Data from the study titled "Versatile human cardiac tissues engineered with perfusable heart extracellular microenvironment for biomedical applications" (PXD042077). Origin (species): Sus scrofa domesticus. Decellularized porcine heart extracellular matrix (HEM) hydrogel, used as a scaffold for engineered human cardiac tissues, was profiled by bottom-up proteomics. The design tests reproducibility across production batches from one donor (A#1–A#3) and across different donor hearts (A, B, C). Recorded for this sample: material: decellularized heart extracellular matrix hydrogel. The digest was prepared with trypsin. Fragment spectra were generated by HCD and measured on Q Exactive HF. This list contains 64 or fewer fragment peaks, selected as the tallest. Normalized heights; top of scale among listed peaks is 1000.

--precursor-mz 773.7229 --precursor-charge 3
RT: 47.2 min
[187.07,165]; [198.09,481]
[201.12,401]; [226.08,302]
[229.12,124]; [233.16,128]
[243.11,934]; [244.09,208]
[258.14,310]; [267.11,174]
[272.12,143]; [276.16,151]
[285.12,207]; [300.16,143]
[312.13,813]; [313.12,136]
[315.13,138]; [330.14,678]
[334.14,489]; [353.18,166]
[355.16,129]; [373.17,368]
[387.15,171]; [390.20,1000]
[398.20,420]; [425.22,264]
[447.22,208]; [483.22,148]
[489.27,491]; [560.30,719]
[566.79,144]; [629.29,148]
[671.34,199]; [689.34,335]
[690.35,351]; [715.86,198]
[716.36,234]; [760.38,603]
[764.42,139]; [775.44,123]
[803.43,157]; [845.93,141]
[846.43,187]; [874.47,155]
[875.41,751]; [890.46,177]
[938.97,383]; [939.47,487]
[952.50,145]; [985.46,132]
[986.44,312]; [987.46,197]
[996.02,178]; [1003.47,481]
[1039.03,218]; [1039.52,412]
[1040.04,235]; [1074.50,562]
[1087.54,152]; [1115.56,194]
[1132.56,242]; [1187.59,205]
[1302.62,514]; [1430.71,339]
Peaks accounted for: 276.16 is y2 +EK, 390.20 is y3 +N, 489.27 is y4 +V, 560.30 is y5 +A, 689.34 is y6 +E, 760.38 is y7 +A, 875.41 is y8 +D, 1003.47 is y9 +Q, 1074.50 is y10 +A, 1187.59 is y11 +L, 1302.62 is y12 +D, 1430.71 is y13 +K, 715.86 is y13++, 845.93 is y15++ +FI, 938.97 is y17++ +GE, 1039.03 is y19++ +SL, 243.11 is b2 +[Carbamidomethyl]-AN, 330.14 is b3 +S, 629.29 is b6 +LGE, 1132.56 is b10, 566.79 is b10++, 258.14 is y2-H2O, 373.17 is y3-NH3, 671.34 is y6-H2O, 985.46 is y9-H2O, 986.44 is y9-NH3, 1087.54 is y20-NH3++, 226.08 is b2-NH3, 312.13 is b3-H2O, 313.12 is b3-NH3, 425.22 is b4-H2O, 483.22 is b5-NH3, 187.07 is GE internal, 201.12 is SL internal, 229.12 is DL internal, 244.09 is QD internal, 272.12 is AEA internal, 300.16 is LGE internal, 315.13 is AQD internal, 334.14 is GEF internal, 387.15 is DAEA internal, 447.22 is LGEF internal, 716.36 is y13++ iso1, 846.43 is y15++ iso1, 939.47 is y17++ iso1
Candidates, best first: {"[Carbamidomethyl]-ANSLGEFIKDLAQDAEAVNEK": "60%", "other": "40%"}